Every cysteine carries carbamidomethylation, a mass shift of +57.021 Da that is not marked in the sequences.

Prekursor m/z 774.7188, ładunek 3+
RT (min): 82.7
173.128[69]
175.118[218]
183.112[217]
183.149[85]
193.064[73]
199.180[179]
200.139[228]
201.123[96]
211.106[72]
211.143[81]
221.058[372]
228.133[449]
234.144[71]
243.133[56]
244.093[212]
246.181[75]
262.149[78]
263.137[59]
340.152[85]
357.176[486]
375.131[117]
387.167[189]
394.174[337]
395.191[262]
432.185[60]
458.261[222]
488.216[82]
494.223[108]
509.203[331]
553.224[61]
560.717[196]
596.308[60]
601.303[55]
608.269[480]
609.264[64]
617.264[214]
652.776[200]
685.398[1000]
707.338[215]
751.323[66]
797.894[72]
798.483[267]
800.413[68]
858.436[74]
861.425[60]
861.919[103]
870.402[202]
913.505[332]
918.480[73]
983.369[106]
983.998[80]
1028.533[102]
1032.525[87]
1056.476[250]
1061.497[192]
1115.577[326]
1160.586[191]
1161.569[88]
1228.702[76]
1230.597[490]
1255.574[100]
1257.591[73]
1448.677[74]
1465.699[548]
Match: LNEMIGAKPLAQGEYVVDCSK - high, 99%
Calculated monoisotopic mass: 2321.1396 Da
Intensity explained: 38%
Measured neutral mass: 2321.135 Da
Fragment ions:
173.128[69] <?>
175.118[218] <?>
183.112[217] <?>
183.149[85] <?>
193.064[73] <?>
199.180[179] <?>
200.139[228] <a(2)>
201.123[96] <?>
211.106[72] <b(2)-NH3>
211.143[81] <?>
221.058[372] <?>
228.133[449] <b(2)>
234.144[71] <y(2)>
243.133[56] <?>
244.093[212] <?>
246.181[75] <?>
262.149[78] <?>
263.137[59] <?>
340.152[85] <b(3)-NH3>
357.176[486] <b(3)>
375.131[117] <internal-NEM>
387.167[189] <?>
394.174[337] <y(3)>
395.191[262] <?>
432.185[60] <?>
458.261[222] <?>
488.216[82] <b(4)>
494.223[108] <?>
509.203[331] <y(4)>
553.224[61] <?>
560.717[196] <?>
596.308[60] <?>
601.303[55] <b(5)>
608.269[480] <y(5)>
609.264[64] <?>
617.264[214] <?>
652.776[200] <?>
685.398[1000] <?>
707.338[215] <y(6)>
751.323[66] <?>
797.894[72] <?>
798.483[267] <?>
800.413[68] <?>
858.436[74] <?>
861.425[60] <y(16)++>
861.919[103] <y(16)++ M+1>
870.402[202] <y(7)>
913.505[332] <?>
918.480[73] <?>
983.369[106] <?>
983.998[80] <?>
1028.533[102] <?>
1032.525[87] <?>
1056.476[250] <y(9)>
1061.497[192] <?>
1115.577[326] <?>
1160.586[191] <?>
1161.569[88] <prec++>
1228.702[76] <?>
1230.597[490] <?>
1255.574[100] <y(11)>
1257.591[73] <?>
1448.677[74] <y(13)-NH3>
1465.699[548] <y(13)>

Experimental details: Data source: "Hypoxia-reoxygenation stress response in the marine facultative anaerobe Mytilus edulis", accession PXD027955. Sample from Mytilus edulis. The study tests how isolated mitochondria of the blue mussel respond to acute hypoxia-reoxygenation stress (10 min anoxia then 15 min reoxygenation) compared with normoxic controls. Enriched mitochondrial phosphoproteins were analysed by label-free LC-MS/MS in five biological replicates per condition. Enzyme: trypsin. The mass spectrometer used for acquisition was Q Exactive.